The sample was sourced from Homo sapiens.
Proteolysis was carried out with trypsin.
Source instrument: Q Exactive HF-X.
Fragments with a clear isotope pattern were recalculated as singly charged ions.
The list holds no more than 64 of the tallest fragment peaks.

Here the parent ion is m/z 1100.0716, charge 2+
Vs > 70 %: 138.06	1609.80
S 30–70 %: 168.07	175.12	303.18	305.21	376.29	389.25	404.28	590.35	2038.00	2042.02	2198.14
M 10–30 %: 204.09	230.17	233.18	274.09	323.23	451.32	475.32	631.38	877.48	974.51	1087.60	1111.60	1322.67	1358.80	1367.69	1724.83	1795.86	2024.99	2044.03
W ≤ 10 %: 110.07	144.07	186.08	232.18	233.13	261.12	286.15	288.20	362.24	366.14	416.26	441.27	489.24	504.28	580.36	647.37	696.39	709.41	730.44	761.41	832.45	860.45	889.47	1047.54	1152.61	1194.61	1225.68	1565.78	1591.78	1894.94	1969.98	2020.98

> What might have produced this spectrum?
1. [+304.2071]-VADGGGAGGTFQPYLDTLR 99%

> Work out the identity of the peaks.
175.12 y1+ | 288.20 y2+ | 389.25 y3+ | 504.28 y4+ | 877.48 y7+ | 1152.61 y9+ | 1367.69 y12+ | 1609.80 y16+ | 1724.83 y17+ | 1795.86 y18+ | 404.28 b1+ | 475.32 b2+ | 590.35 b3+ | 647.37 b4+ | 761.41 b6+ | 832.45 b7+ | 889.47 b8+ | 1047.54 b10+ | 1194.61 b11+ | 1322.67 b12+ | 860.45 y7-NH3+ | 1591.78 y16-H2O+ | 376.29 a1+ | 233.13 internal PY-CO | 261.12 internal PY | 489.24 internal PYLD | 305.21 tag ion

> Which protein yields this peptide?
Signal recognition particle receptor subunit beta (SRPRB, Q9Y5M8), residues 9 to 27.

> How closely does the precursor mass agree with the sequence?
Computed m/z 1100.0719, giving -0.3 ppm error.

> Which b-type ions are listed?
b1, b2, b3, b4, b6, b7, b8, b10, b11 and b12.

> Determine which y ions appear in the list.
y1, y2, y3, y4, y7, y9, y12, y16, y17 and y18.